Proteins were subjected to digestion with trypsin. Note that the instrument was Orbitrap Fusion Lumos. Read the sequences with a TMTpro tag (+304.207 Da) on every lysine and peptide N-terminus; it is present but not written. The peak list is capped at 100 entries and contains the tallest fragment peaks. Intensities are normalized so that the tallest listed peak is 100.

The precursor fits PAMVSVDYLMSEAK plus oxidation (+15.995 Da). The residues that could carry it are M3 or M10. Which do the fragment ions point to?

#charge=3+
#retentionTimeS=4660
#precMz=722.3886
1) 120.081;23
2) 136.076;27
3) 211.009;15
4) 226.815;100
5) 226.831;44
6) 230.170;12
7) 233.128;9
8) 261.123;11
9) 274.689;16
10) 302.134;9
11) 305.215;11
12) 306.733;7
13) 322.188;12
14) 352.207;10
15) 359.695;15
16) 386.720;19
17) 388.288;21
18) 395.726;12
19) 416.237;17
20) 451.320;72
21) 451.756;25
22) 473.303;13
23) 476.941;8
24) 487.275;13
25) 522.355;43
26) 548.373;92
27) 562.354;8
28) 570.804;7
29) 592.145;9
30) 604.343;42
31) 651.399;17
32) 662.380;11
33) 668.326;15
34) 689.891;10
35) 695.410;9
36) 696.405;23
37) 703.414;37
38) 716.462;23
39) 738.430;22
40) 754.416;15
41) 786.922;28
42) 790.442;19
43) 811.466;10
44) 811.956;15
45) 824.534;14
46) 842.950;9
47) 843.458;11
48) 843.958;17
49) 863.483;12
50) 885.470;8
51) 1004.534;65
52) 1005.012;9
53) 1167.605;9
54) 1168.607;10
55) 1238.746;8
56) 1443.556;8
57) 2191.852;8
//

ion(s): b3 at 604.343, b4 at 703.414 and b7 at 1004.534 | fits: M10 | does not fit: M3. Site: M10. Peptide: PAMVSVDYLM(ox)SEAK.

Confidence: almost certain, 99%
What each peak is:
* 136.08 = imm(Y)
* 302.13 = internal-SVD
* 305.22 = tag ion
* 451.32 = y1
* 473.30 = b2
* 522.36 = y2
* 604.34 = b3
* 651.40 = y3
* 703.41 = b4
* 738.43 = y4
* 790.44 = b5
* 885.47 = y5
* 1004.53 = b7
* 1167.61 = b8
* 1168.61 = b8 M+1